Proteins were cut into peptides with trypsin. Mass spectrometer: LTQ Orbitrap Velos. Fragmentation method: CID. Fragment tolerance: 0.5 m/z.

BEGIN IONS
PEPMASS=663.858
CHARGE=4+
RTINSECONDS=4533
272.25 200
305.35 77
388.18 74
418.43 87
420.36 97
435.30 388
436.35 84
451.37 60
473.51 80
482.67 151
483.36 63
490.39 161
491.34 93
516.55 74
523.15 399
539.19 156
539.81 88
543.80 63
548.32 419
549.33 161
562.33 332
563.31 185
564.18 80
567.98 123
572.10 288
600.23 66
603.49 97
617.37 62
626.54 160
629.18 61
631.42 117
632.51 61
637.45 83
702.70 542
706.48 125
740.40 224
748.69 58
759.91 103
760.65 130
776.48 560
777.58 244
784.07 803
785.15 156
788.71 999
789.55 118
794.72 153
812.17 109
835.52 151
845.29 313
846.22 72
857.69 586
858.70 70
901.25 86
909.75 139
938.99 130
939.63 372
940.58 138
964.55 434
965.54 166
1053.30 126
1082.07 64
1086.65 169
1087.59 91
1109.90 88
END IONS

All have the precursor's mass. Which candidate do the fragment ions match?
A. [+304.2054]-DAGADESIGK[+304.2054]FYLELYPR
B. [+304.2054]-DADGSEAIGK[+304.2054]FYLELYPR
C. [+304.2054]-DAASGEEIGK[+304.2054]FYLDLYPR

C

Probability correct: 99%
Annotated peaks: 272.25 = y2 | 435.30 = y3 | 548.32 = y4 | 776.48 = y6 | 939.63 = y7 | 1086.65 = y8 | 543.80 = y8 2+ | 759.91 = y9 2+ | 788.71 = y10 2+ | 845.29 = y11 2+ | 909.75 = y12 2+ | 420.36 = b1 | 562.33 = b3 | 706.48 = b5 | 835.52 = b6 | 964.55 = b7 | 567.98 = b9 2+ | 784.07 = b10 2+ | 857.69 = b11 2+ | 938.99 = b12 2+ | 1053.30 = b14 2+ | 1109.90 = b15 2+ | 631.42 = b4-H2O | 436.35 = y3 M+1 | 549.33 = y4 M+1 | 632.51 = b4-H2O M+1 | 777.58 = y6 M+1 | 940.58 = y7 M+1 | 965.54 = b7 M+1 | 1087.59 = y8 M+1